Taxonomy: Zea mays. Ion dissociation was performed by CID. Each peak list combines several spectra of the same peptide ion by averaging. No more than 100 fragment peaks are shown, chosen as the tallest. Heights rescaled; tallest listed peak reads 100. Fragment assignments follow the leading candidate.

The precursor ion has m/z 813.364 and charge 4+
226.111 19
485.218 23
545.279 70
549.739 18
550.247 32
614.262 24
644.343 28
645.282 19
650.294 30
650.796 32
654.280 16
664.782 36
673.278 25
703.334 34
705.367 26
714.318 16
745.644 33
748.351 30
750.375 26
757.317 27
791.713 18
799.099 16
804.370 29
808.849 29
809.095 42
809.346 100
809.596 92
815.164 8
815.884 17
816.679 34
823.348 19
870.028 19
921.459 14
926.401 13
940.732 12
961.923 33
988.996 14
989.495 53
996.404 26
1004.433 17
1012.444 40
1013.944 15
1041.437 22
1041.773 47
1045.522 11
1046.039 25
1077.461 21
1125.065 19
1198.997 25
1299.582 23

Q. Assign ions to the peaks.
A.
y5 644.343
y6 804.370
y12(2+) 714.318
y15(2+) 926.401
y16(2+) 961.923
y17(2+) 1012.444
y20(2+) 1198.997
y27(3+) 1041.437
b9(2+) 485.218
b10(2+) 549.739
b11(2+) 614.262
b12(2+) 664.782
b14(2+) 757.317
b17(3+) 654.280
b18(3+) 673.278
b2-H2O 226.111
precursor-H2O(4+) 808.849
precursor-NH3(4+) 809.095
precursor-NH3(4+) M+1 809.346
precursor-NH3(4+) M+2 809.596
y27(3+) M+1 1041.773

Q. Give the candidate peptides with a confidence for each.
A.
1) KDGLMATHDEETANYFHGTDVNC[+57.0215]VLC[+57.0215]PR	99%

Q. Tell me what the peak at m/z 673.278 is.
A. m/z 673.278 = b18(3+); the first 18 residues (KDGLMATHDEETANYFHG), charge 3+.